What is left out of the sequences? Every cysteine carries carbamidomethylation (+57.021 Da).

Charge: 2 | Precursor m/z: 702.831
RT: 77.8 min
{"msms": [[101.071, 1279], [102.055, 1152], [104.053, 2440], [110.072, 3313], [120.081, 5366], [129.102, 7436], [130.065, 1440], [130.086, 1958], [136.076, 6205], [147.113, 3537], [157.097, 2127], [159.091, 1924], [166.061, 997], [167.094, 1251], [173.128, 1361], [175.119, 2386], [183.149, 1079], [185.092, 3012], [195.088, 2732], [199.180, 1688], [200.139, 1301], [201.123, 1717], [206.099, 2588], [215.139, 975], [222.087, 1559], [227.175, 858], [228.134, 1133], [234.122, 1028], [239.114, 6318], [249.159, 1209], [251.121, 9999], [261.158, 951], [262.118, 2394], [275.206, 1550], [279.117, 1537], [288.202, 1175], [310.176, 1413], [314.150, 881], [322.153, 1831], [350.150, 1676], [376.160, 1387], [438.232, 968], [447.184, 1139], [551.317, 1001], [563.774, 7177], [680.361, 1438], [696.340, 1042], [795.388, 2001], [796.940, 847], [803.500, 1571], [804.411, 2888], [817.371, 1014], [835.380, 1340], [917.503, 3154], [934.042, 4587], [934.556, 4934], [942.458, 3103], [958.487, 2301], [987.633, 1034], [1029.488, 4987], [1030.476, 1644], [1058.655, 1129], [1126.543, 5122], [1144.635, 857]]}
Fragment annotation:
147.113 y1+ +K
310.176 y2+ +Y
438.232 y3+ +Q
551.317 y4+ +L
680.361 y5+ +E
795.388 y6+ +D
942.458 y7+ +F
1029.488 y8+ +S
1126.543 y9+ +P
563.774 y9++
279.117 b2+ +MF
129.102 y1-H2O+
130.086 y1-NH3+
251.121 a2+
447.184 int. PSFD
101.071 imm. Q
102.055 imm. E
104.053 imm. M
120.081 imm. F
136.076 imm. Y
Candidate: MFPSFDELQYK
Probability: 0.99
PTMs: none | Theoretical neutral mass: 1403.6431 Da | Explained intensity: 46% | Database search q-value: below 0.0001

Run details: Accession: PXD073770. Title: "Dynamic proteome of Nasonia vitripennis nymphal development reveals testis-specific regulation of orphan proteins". In terms of species, the sample is from Nasonia vitripennis. Cleavage enzyme: trypsin. Spectra from Q Exactive HF.